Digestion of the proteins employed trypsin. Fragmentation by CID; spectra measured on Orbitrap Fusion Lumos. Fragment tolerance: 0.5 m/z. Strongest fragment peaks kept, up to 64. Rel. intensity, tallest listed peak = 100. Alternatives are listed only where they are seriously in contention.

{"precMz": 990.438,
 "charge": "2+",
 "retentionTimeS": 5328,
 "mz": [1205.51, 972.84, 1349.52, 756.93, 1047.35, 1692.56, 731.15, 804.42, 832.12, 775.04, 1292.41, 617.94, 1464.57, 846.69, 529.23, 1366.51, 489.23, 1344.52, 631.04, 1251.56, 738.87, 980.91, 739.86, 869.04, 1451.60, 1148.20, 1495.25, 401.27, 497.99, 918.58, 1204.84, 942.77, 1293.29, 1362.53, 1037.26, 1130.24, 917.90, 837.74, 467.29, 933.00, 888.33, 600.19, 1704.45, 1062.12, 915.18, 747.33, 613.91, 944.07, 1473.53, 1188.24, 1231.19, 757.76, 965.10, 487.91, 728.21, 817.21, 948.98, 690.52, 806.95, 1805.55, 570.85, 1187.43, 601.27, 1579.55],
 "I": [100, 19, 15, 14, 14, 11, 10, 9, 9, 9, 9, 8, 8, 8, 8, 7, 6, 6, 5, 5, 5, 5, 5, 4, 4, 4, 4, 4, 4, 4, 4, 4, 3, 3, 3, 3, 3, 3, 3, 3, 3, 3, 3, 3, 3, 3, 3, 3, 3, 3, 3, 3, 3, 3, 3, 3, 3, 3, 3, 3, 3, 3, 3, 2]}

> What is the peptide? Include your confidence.
WTC[Nethylmaleimide]DGSPEFTIENVEK
Conf.: 99%

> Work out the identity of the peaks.
1205.51 y10+, 1349.52 y12+, 756.93 b6-H2O+, 1692.56 y14+, 731.15 y6+, 832.12 y7+, 775.04 b6+, 1292.41 y11+, 617.94 y5+, 1464.57 y13+, 846.69 y14++, 489.23 y4+, 1344.52 b11-H2O+, 631.04 b4+, 1148.20 b9+, 497.99 b3-H2O+, 1293.29 y11+ iso1, 1362.53 b11+, 1130.24 b9-H2O+, 600.19 y5-H2O+, 1704.45 b14+, 1473.53 b12-H2O+, 1231.19 b10-H2O+, 757.76 b6-H2O+ iso1, 487.91 a3+, 1805.55 a15+, 1187.43 y10-H2O+

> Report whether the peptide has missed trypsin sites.
Count: 0.

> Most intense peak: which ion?
At m/z 1205.51 the ion is y10+, which denotes the last 10 residues (PEFTIENVEK), charge 1+.